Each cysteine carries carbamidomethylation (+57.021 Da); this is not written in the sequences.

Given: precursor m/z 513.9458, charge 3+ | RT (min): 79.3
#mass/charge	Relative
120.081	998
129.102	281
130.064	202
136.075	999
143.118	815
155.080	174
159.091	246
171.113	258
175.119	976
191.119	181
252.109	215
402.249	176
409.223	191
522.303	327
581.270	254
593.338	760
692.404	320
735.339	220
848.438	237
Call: HNTEVPGIVALFSR
How sure: 0.80
Also possible: HNTEVPGLVALFSR (prob. 0.20)
These differ only by I and L, which have the same mass.
Measured neutral mass: 1538.816 Da
Fragment matches (best match):
175.119: y1
409.223: y3
522.303: y4
593.338: y5
692.404: y6
252.109: b2
581.270: b5
735.339: b7
848.438: b8
143.118: int(GI-CO)
155.080: int(PG)
171.113: int(GI)
120.081: immonium F

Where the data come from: The sample under study is from Microbacterium sp. The sample: strain: HG3. Proteins were subjected to digestion with trypsin. Measurements were performed with Q Exactive HF as the instrument.